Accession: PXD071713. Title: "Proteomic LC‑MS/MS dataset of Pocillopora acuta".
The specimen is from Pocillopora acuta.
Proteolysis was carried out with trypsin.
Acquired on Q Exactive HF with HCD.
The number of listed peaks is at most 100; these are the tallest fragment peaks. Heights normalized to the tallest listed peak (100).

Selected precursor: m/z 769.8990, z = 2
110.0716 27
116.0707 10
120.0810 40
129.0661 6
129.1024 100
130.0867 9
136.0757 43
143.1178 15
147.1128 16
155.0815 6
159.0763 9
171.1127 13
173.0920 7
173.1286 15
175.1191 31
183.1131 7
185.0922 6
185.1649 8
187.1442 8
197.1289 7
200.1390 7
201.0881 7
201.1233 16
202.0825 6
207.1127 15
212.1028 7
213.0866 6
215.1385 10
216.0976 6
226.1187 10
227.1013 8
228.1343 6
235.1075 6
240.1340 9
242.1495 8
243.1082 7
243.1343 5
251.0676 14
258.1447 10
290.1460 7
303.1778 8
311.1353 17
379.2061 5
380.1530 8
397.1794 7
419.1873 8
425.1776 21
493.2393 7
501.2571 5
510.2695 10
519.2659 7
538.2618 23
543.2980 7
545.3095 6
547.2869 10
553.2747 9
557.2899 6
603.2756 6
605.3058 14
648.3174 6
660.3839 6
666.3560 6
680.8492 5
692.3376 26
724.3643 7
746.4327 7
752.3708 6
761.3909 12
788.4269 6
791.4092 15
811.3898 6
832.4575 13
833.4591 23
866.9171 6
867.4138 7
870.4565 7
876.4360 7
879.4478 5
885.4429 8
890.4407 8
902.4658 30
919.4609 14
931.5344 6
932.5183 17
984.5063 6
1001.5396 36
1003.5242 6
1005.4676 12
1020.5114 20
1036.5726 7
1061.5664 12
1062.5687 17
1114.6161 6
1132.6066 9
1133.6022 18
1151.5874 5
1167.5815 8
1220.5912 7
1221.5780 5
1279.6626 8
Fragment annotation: 175.1191 -> y1 +R; 290.1460 -> y2 +D; 419.1873 -> y3 +E; 547.2869 -> y4 +K; 788.4269 -> y6 +QI; 902.4658 -> y7 +N; 1001.5396 -> y8 +V; 1114.6161 -> y9 +I; 311.1353 -> b3 +(-17.03)-QAQ; 425.1776 -> b4 +N; 538.2618 -> b5 +I; 885.4429 -> y7-NH3; 984.5063 -> y8-NH3; 155.0815 -> a2; 510.2695 -> a5; 761.3909 -> precursor-NH3 2+
Proposed peptide: (-17.03)-QAQNIVNQIKEDR
Estimated confidence: 99%
Next best: none close
PTMs: cyclisation to pyroglutamate on the N-terminus | Formula: C64H107N21O23 | Share of listed intensity explained: 20% | Bond coverage: 9 of 12 | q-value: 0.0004 | Observed mass: 1537.783 Da | Order not fixed by the main ion series: Q1-Q3, Q8-I9